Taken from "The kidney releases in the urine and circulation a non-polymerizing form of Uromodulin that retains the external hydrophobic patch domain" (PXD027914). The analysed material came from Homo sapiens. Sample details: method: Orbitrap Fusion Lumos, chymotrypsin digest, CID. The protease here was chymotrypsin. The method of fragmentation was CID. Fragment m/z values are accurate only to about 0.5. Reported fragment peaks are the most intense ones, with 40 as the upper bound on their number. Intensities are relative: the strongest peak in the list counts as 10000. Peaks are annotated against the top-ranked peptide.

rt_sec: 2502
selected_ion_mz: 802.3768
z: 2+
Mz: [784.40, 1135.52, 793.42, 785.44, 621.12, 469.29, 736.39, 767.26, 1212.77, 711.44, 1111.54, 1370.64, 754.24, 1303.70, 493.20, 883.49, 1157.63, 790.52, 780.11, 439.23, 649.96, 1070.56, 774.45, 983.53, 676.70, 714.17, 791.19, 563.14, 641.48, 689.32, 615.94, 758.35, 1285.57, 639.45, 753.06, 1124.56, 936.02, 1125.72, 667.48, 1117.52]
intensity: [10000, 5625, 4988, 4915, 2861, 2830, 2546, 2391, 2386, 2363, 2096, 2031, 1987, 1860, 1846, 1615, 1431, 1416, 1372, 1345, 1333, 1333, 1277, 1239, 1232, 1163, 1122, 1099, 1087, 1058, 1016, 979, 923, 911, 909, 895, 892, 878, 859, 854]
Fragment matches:
y5: 493.20
y11: 1135.52
y13 +PA: 1303.70
b5: 469.29
b7 +PT: 667.48
b8 +S: 754.24
b9 +E: 883.49
b11 +DL: 1111.54
b14 +TSA: 1370.64
y11-H2O: 1117.52
y13-H2O: 1285.57
b8-H2O: 736.39
a7: 639.45
precursor-H2O 2+: 793.42
ID: TAQPAPTSEDLTSATN (99%)
Elemental formula: C65H106N18O29
Calculated monoisotopic mass: 1602.7373 Da
Explained intensity: 39%
Bonds covered: 7 of 15
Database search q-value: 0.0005
Organism: Homo sapiens
Measured neutral mass: 1602.739 Da
Specificity: one end was not made by the enzyme